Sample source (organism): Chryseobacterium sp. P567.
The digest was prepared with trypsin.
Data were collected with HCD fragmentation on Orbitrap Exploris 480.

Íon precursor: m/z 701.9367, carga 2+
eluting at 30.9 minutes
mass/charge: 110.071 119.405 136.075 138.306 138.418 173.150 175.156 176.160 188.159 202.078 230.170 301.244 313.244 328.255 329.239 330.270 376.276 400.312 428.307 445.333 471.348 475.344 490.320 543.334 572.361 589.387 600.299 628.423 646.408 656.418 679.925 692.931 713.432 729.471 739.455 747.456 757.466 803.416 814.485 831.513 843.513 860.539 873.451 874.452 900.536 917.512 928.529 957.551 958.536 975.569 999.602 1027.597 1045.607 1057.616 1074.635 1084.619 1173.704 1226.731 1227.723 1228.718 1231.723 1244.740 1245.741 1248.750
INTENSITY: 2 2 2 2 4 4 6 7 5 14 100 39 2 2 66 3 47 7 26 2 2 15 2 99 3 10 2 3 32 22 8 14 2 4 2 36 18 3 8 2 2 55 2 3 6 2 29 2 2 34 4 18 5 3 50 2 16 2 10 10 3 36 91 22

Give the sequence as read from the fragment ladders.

Precursor record: m/z 701.9367 | charge 2+ | neutral mass 1401.859 Da.

y ladder from the C-terminus, baseline water + proton = 19.018:
y1 376.276: +357.258 = K(+229.16)
y2 475.344: +99.068 = V
y3 589.387: +114.043 = N
y4 646.408: +57.021 = G
y5 747.456: +101.048 = T
y6 860.539: +113.083 = L/I
y7 975.569: +115.030 = D
y8 1074.635: +99.066 = V
MH+ minus the last y ion: 328.23 = V with the terminal +229.16

For the b series, read from the N-terminus and start from a proton (1.007):
b1 329.239: +328.232 = V with the terminal +229.16
b2 428.307: +99.068 = V
b3 543.334: +115.027 = D
b4 656.418: +113.084 = L/I
b5 757.466: +101.048 = T
b6 814.485: +57.019 = G
b7 928.529: +114.044 = N
b8 1027.597: +99.068 = V
Difference between MH+ less water and the last b ion: 357.26 = K(+229.16)

The spectrum matches [TMT6plex]-VVDLTGNVK[TMT6plex], whose calculated mass is 1401.860 Da. The mass differences alone cannot distinguish L from I.

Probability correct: 99%
Fragment matches:
230.17  intact tag
301.24  a1
329.24  b1
376.28  y1
400.31  a2
428.31  b2
475.34  y2
543.33  b3
572.36  y3-17
589.39  y3
628.42  a4
646.41  y4
656.42  b4
692.93  precursor-18(2+)
729.47  a5
739.46  b5-18
747.46  y5
757.47  b5
814.49  b6
843.51  y6-17
860.54  y6
900.54  a7
928.53  b7
957.55  y7-18
958.54  y7-17
975.57  y7
999.60  a8
1027.60  b8
1057.62  y8-17
1074.64  y8